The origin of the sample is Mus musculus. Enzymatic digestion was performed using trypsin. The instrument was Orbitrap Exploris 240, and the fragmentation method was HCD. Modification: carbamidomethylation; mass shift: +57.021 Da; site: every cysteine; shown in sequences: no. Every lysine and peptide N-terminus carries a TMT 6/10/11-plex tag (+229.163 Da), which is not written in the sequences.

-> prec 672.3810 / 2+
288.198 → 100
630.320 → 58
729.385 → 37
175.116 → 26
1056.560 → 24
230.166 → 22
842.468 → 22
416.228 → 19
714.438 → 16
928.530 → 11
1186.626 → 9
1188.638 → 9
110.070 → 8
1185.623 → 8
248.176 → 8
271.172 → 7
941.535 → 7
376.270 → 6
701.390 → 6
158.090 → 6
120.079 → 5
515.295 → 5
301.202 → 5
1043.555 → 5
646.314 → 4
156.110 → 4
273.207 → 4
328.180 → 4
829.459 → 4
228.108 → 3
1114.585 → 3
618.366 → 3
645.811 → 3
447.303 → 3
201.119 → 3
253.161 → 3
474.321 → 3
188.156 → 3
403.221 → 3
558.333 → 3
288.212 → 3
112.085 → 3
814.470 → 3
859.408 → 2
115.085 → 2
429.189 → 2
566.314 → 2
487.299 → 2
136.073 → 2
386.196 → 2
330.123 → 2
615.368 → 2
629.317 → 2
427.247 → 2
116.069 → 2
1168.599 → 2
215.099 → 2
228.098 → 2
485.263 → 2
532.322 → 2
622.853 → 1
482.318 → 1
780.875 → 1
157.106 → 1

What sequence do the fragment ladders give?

The precursor's neutral mass is 1342.747 Da, given m/z 672.3810 and charge 2+.

y ions in order from the C-terminus, measured from water plus a proton (19.018):
y1 175.116: +156.098 = R
y2 288.198: +113.082 = L/I
y3 403.221: +115.023 = D
y5 615.368: +212.147 = possibly L/I + V
y6 714.438: +99.070 = V
y7 829.459: +115.021 = D
y8 928.530: +99.071 = V
y9 1043.555: +115.025 = D
From the final y ion to the full peptide (MH+): 300.20 = A with the terminal +229.16

Stepping through the b ions from the N-terminus, beginning from a proton (1.007):
b1 301.202: +300.195 = A with the terminal +229.16
b2 416.228: +115.026 = D
b3 515.295: +99.067 = V
b4 630.320: +115.025 = D
b5 729.385: +99.065 = V
b6 842.468: +113.083 = L/I
b7 941.535: +99.067 = V
b8 1056.560: +115.025 = D
Spacing between the final b ion and MH+ minus water: 269.18 = possibly L/I + R

The spectrum matches ADVDVIVDLR, whose calculated mass is 1342.766 Da. The ladders do not distinguish L from I.

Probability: 99%
Ion assignments: y1 = 175.12; y2 = 288.20; y3 = 403.22; y5 = 615.37; y6 = 714.44; y7 = 829.46; y8 = 928.53; y9 = 1043.56; b1 = 301.20; b2 = 416.23; b3 = 515.30; b4 = 630.32; b5 = 729.39; b6 = 842.47; b7 = 941.54; b8 = 1056.56; y1-H2O = 157.11; y1-NH3 = 158.09; y2-NH3 = 271.17; y3-NH3 = 386.20; y4-NH3 = 485.26; a1 = 273.21; a3 = 487.30; a5 = 701.39; a6 = 814.47; int. DV = 215.10; int. DVI = 328.18; int. DVD = 330.12; int. VDVI = 427.25; int. DVDV = 429.19; Imm-R-NH3 = 112.09; tag ion = 230.17